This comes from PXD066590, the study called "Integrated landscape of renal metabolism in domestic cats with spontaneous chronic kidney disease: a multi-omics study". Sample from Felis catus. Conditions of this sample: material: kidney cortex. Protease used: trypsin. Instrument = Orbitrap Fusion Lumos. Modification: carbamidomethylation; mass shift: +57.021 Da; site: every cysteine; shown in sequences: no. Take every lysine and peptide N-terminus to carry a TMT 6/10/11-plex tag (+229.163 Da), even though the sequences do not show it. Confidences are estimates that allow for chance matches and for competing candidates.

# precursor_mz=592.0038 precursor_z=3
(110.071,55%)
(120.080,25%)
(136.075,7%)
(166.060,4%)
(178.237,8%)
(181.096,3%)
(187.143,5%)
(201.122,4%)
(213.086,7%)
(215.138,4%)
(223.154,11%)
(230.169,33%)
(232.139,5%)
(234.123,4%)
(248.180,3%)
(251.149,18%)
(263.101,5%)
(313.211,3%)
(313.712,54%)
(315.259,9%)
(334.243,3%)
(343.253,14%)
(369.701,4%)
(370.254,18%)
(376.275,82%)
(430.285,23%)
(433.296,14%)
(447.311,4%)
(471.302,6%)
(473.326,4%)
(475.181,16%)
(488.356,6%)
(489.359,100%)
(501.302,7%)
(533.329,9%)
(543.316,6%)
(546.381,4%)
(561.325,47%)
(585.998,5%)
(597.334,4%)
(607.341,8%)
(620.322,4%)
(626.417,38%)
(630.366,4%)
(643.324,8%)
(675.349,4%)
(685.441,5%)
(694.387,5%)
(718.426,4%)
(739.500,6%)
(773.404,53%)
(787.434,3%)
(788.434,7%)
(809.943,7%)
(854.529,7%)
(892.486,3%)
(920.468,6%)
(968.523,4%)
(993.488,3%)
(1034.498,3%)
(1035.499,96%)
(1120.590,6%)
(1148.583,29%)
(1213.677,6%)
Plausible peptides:
#1 ISMPDFDLHLK (prob. 0.99)
PTMs: only the fixed ones
Elemental formula: C76[13C]8H134N16[15N]2O21S
Error: -0.3 ppm
Share of listed intensity explained: 84%
Bonds covered: 9 of 10
Precursor neutral mass: 1772.990 Da
Fragment assignments:
mz,ion
376.275,y1
489.359,y2
626.417,y3
313.712,y3(2+)
739.500,y4
370.254,y4(2+)
854.529,y5
501.302,y6(2+)
1213.677,y8
607.341,y8(2+)
343.253,b1
430.285,b2
561.325,b3
773.404,b5
920.468,b6
1035.499,b7
1148.583,b8
643.324,b9(2+)
543.316,b3-H2O
315.259,a1
533.329,a3
1120.590,a8
585.998,precursor-H2O(3+)
213.086,int(PD)
223.154,int(LH-CO)
251.149,int(LH)
263.101,int(DF)
475.181,int(PDFD)
110.071,immonium H
120.080,immonium F
230.169,intact tag